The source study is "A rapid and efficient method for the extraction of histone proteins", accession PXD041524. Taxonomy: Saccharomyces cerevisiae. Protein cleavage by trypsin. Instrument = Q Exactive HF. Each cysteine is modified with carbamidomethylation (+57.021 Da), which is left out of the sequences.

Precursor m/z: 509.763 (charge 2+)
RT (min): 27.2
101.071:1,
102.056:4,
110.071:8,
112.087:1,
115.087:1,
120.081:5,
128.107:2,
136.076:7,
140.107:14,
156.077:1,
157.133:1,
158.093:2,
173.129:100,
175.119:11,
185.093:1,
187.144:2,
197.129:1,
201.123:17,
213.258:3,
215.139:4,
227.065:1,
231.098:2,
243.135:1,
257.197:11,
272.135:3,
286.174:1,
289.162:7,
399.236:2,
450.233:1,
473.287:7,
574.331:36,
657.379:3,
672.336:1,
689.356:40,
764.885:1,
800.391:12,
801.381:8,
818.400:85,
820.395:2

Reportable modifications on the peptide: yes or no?
Modified: yes (propionylation on K6).

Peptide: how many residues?
Peptide length = 8 residues.

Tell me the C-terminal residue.
Arginine, symbol R.

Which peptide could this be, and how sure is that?
SLEDTK(prop)NR (fairly confident, 90%)

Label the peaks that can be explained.
173.129 = a2 | 818.400 = y6 | 689.356 = y5 | 574.331 = y4 | 201.123 = b2 | 800.391 = y6-H2O | 175.119 = y1 | 801.381 = y6-NH3 | 473.287 = y3 | 289.162 = y2 | 215.139 = internal LE-CO | 102.056 = Imm-E | 272.135 = y2-NH3 | 158.093 = y1-NH3 | 112.087 = Imm-R-NH3 | 243.135 = internal LE | 672.336 = y5-NH3 | 286.174 = internal TK(prop)

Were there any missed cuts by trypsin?
No missed sites.

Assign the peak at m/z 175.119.
That peak, m/z 175.119, is y1: the last residue (R), charge 1+.